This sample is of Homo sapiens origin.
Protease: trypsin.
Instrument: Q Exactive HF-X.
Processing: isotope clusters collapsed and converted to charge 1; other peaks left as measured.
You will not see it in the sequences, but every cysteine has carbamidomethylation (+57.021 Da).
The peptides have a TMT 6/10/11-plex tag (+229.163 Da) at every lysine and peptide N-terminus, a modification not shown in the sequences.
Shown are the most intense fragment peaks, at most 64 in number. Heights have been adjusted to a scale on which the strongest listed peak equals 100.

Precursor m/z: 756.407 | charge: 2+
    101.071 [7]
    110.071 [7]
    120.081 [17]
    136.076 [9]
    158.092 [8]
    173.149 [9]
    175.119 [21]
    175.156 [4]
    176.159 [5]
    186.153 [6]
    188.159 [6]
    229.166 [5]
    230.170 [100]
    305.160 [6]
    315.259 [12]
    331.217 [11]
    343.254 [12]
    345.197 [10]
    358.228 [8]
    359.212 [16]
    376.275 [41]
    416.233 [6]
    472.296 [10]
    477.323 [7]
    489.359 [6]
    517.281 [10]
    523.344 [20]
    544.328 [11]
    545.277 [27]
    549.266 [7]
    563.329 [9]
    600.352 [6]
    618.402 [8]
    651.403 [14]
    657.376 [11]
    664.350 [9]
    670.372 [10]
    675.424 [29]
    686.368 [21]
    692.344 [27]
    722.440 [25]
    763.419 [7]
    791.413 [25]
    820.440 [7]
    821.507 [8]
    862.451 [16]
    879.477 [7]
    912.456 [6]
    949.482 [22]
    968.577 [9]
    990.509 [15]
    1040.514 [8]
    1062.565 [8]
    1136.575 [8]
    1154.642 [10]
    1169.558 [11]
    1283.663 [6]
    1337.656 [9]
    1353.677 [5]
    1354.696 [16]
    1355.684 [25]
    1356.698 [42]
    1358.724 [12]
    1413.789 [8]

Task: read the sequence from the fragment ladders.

For the precursor at m/z 756.407 in charge state 2+, the neutral mass is 1510.799 Da.

y series read C-terminus first; origin at water plus a proton (19.018):
y1 175.119: +156.101 = R
y? 563.329: +388.210 = a gap, not read here
y? 912.456: +349.127 = maybe W + Y; order not shown
y? 1040.514: +128.058 = Q
y? 1169.558: +129.044 = E
Taking the last y ion from MH+ leaves 342.25 = L/I with the terminal +229.16

b ladder, starting at 1.007 for a proton, read from the N-terminus:
b1 343.254: +342.247 = L/I with the terminal +229.16
b2 472.296: +129.042 = E
b3 600.352: +128.056 = Q
b4 657.376: +57.024 = G
b5 820.440: +163.064 = Y
b6 949.482: +129.042 = E
b7 1062.565: +113.083 = L/I
Final b -> MH+ less water: 431.23 = a gap, not read here

From b 1062.565, y 175.119 and the neutral mass: 275.13 = maybe F + Q; order not shown

Partial sequence: LEQGYEL(275.13 Da)R. L = Leu or Ile.

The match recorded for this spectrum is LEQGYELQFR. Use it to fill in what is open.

QF weighs 275.127, for the gap of 275.13.
Its calculated mass is 1510.798 Da, and the precursor gives 1510.799.

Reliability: 99%
Marked peaks: {"101.071": "Imm-Q", "120.081": "Imm-F", "136.076": "Imm-Y", "158.092": "y1-NH3", "175.119": "y1", "230.170": "cleaved tag", "305.160": "y2-NH3", "315.259": "a1", "343.254": "b1", "472.296": "b2", "563.329": "y4", "600.352": "b3", "657.376": "b4", "820.440": "b5", "912.456": "y7", "949.482": "b6", "1040.514": "y8", "1062.565": "b7", "1169.558": "y9"}